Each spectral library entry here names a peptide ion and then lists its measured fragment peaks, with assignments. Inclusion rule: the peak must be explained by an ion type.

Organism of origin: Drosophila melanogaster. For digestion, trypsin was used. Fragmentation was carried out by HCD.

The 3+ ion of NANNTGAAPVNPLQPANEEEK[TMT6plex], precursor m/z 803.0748
158.093|218 <a2>
169.061|64 <b2-NH3>
186.088|268 <b2>
212.103|147 <int TGA-H2O>
230.114|57 <int TGA>
230.170|948 <intact tag>
283.104|57 <b3-NH3>
283.141|180 <int PAN>
300.131|70 <b3>
311.172|523 <int PVN>
325.188|103 <int NPL>
339.203|374 <int PLQ>
376.276|583 <y1>
382.209|101 <y4++>
408.226|100 <int PVNP>
412.183|59 <int PANE>
487.308|84 <y2-H2O>
505.320|462 <y2>
521.310|75 <int PVNPL>
523.273|83 <y7++>
541.229|62 <int PANEE>
578.298|60 <y8-H2O++>
578.799|74 <y8-H2O++ iso1>
616.354|81 <y3-H2O>
626.252|91 <b7-NH3>
634.363|342 <y3>
696.308|59 <b8-H2O>
697.291|234 <b8-NH3>
714.319|156 <b8>
763.407|180 <y4>
860.424|82 <y5-NH3>
877.449|268 <y5>
910.442|58 <b10>
948.485|175 <y6>
1028.522|99 <y7-NH3>
1045.540|999 <y7>
1156.574|159 <y8-NH3>
Assignment confidence: 0.99

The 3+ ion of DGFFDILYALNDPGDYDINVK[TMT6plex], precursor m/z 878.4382
120.081|999 <immonium F>
136.076|419 <immonium Y>
230.171|597 <intact tag>
270.109|378 <int DPG>
292.130|118 <a3>
320.126|133 <b3>
376.277|679 <y1>
394.125|100 <int DYD>
410.173|104 <int FFD>
467.194|100 <b4>
475.346|170 <y2>
548.200|253 <int PGDYD>
582.220|125 <b5>
589.390|613 <y3>
702.476|155 <y4>
817.501|310 <y5>
980.563|118 <y6>
1095.589|136 <y7>
1249.674|178 <y9>
Assignment confidence: 0.99